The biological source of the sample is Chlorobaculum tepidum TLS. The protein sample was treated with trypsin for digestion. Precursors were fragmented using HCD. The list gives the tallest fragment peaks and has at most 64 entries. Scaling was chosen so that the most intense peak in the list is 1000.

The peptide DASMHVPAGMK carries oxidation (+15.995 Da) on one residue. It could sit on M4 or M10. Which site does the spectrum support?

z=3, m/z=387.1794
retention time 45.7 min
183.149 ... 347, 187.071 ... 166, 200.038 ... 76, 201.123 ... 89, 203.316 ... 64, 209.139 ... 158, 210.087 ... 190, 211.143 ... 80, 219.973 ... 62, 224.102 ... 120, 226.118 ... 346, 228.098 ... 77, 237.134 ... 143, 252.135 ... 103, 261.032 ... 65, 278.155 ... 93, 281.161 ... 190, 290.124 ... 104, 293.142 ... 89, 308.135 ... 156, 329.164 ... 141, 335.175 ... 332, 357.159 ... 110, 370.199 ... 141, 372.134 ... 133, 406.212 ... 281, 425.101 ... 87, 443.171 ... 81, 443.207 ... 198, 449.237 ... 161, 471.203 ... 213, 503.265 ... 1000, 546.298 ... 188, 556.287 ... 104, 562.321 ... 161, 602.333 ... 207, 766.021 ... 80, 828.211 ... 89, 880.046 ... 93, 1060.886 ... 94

Take y3 at 335.175, y4 at 406.212 and y5 at 503.265: this evidence fits M4 and not M10. The site is M4, and the peptide is written DASM(ox)HVPAGMK.

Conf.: confident
Identified fragments:
mz,ion
187.071,b2
226.118,internal-PAG
252.135,y5^2
278.155,y2
335.175,y3
357.159,internal-PAGM
370.199,y7^2
372.134,internal-SM(ox)H
406.212,y4
443.171,internal-ASM(ox)H
471.203,internal-SM(ox)HV
503.265,y5
602.333,y6